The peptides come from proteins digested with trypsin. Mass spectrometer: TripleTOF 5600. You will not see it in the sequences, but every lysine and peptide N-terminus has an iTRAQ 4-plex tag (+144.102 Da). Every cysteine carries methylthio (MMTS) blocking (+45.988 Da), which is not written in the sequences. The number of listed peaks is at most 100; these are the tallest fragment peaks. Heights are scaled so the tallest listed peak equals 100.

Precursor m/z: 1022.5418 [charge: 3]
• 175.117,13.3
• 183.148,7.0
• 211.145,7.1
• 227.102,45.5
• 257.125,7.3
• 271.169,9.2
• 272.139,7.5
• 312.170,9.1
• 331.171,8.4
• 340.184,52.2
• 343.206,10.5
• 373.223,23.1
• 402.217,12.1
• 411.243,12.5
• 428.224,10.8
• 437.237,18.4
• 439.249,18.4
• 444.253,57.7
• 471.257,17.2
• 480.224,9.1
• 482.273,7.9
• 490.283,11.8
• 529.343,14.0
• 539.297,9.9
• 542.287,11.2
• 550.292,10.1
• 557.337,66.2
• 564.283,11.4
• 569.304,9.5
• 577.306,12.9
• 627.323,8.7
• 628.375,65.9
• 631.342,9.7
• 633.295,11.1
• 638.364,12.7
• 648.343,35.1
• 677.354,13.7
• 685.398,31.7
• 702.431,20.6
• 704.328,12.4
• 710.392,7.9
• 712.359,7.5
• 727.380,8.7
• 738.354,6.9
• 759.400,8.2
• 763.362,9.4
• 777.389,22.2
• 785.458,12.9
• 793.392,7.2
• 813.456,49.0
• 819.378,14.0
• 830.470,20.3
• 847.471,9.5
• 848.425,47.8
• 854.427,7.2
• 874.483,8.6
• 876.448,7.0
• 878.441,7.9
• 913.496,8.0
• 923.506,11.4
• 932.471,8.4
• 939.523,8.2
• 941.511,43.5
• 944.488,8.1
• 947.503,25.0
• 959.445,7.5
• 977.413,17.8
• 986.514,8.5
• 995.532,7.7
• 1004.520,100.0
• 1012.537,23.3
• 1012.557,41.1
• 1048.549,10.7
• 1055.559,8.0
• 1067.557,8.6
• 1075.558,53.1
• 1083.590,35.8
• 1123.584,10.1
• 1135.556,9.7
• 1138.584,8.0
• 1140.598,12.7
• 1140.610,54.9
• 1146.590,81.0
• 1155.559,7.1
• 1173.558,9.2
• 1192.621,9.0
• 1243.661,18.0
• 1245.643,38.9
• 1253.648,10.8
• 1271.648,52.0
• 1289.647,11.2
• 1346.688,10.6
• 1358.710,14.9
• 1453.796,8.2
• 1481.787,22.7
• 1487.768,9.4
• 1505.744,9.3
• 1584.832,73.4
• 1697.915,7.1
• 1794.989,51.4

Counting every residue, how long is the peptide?
The peptide is 30 residues long.

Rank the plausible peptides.
#1 IDALAGQQAAGMPLPELVAAGVAEASAMLR (prob. 99%)

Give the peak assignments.
1004.520 y10
1146.590 y12
1584.832 y16
557.337 b4
628.375 b5
444.253 b3
1140.610 b11
1075.558 y11
340.184 internal LPE
1271.648 b12
1794.989 y18
813.456 b7
848.425 y8
227.102 internal PE
941.511 b8
1012.557 b9
1245.643 y13
1083.590 b10
648.343 y6
685.398 b6
947.503 y9
373.223 b2
1481.787 b14
777.389 y7
437.237 internal PLPE
1243.661 a12
529.343 a4
175.117 y1
785.458 a7
577.306 y5
402.217 y3-17
490.283 y4
923.506 b8-18
1253.648 b12-18
1123.584 b11-17
1487.768 y15
986.514 y10-18
1453.796 a14
995.532 b9-17
257.125 internal QQ
211.145 internal PL
1697.915 y17
183.148 internal PL-28

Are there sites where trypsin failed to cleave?
None were missed.

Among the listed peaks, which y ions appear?
y1, y4, y5, y6, y7, y8, y9, y10, y11, y12, y13, y15, y16, y17 and y18.

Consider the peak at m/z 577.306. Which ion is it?
m/z 577.306 corresponds to y5, i.e. the last 5 residues (SAMLR), charge 1+.

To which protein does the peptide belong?
Uncharacterized protein (DN052_09040, A0A2W1KE07), residues 18 to 47.